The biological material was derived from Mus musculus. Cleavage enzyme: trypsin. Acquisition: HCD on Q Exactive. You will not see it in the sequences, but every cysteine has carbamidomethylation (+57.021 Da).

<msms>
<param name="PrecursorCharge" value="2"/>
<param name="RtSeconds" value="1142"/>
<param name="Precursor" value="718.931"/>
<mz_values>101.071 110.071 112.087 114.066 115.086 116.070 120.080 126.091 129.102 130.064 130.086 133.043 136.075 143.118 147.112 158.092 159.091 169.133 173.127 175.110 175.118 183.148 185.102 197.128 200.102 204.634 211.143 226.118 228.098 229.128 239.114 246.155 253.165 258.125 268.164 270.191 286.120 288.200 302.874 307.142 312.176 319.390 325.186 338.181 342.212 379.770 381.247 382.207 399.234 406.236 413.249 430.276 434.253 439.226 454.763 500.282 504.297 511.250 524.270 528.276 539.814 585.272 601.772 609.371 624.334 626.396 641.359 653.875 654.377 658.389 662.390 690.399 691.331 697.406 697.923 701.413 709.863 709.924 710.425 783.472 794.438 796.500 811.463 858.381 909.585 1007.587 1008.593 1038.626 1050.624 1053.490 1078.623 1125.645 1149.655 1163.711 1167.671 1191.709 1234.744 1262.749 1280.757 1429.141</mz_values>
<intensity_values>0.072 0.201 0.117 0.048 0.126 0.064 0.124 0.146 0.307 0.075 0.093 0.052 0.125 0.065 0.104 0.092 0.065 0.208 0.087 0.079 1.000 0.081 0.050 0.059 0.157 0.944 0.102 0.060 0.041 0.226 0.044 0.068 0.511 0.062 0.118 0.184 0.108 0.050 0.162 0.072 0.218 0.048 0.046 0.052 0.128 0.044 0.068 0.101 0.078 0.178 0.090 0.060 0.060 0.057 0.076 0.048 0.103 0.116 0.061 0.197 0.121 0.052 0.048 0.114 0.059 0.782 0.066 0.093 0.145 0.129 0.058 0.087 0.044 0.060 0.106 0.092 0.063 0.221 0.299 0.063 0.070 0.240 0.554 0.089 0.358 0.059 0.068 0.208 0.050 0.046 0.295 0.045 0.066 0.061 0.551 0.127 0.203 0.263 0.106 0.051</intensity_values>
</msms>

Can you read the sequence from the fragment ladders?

Taking the precursor at m/z 718.931 with its charge of 2+, we get a neutral mass of 1435.847 Da.

Starting from water plus a proton (19.018), the y series reads from the C-terminus:
y1 175.118: +156.100 = R
y2 246.155: +71.037 = A
y4 430.276: +184.121 = a gap consistent with A + L/I
y6 626.396: +196.120 = a gap consistent with P + V
y 796.500: +170.104 = a gap consistent with A + V, or G + L/I
y 909.585: +113.085 = L/I
y 1038.626: +129.041 = E
y 1167.671: +129.045 = E
Step from the final y ion to the whole peptide (MH+): 269.18 = a gap consistent with L/I + R

b series, N-terminal end first, starting from the mass of a proton (1.007):
b2 270.191: +269.184 = a gap consistent with L/I + R
b3 399.234: +129.043 = E
b4 528.276: +129.042 = E
b5 641.359: +113.083 = L/I
b 811.463: +170.104 = a gap consistent with A + V, or G + L/I
b 1007.587: +196.124 = a gap consistent with P + V
b 1078.623: +71.036 = A
b 1191.709: +113.086 = L/I
b 1262.749: +71.040 = A
Last b ion to whole peptide (MH+, less water): 156.10 = R

That gives {269.184}EEL{170.104}{196.124}ALAR; these steps do not settle the rest. Each L may be isoleucine.

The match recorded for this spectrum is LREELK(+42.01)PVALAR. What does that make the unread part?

Gap 269.184 -> LR (269.185)
Gap 170.104 -> K(+42.01) (170.106)
Gap 196.124 -> PV (196.121)
Whole peptide: calculated 1435.851 Da, measured 1435.847.

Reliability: 0.90
Ion assignments: {"y1": 175.118, "y2": 246.155, "y4": 430.276, "y6": 626.396, "y7": 796.500, "y8": 909.585, "y9": 1038.626, "y10": 1167.671, "y11 2+": 662.390, "b2": 270.191, "b3": 399.234, "b4": 528.276, "b5": 641.359, "b6": 811.463, "b6 2+": 406.236, "b7 2+": 454.763, "b8": 1007.587, "b8 2+": 504.297, "b9": 1078.623, "b9 2+": 539.814, "b10": 1191.709, "b11": 1262.749, "y1-NH3": 158.092, "y2-NH3": 229.128, "y3-NH3": 342.212, "y4-NH3": 413.249, "y6-NH3": 609.371, "y10-H2O": 1149.655, "y11-NH3 2+": 653.875, "b2-NH3": 253.165, "b3-NH3": 382.207, "b4-NH3": 511.250, "b5-NH3": 624.334, "b6-NH3": 794.438, "a4": 500.282, "a6": 783.472, "a9": 1050.624, "a10": 1163.711, "a11": 1234.744, "prec-H2O 2+": 709.924, "internal-PV-CO": 169.133, "internal-PV": 197.128, "internal-K(+42.01)P": 268.164, "internal-LK(+42.01)P": 381.247, "imm. R-NH3": 112.087, "imm. K(ac)-NH3": 126.091, "imm. K(ac)": 143.118, "y11-NH3 2+ isotope": 654.377, "prec-H2O 2+ isotope": 710.425, "b8 isotope": 1008.593}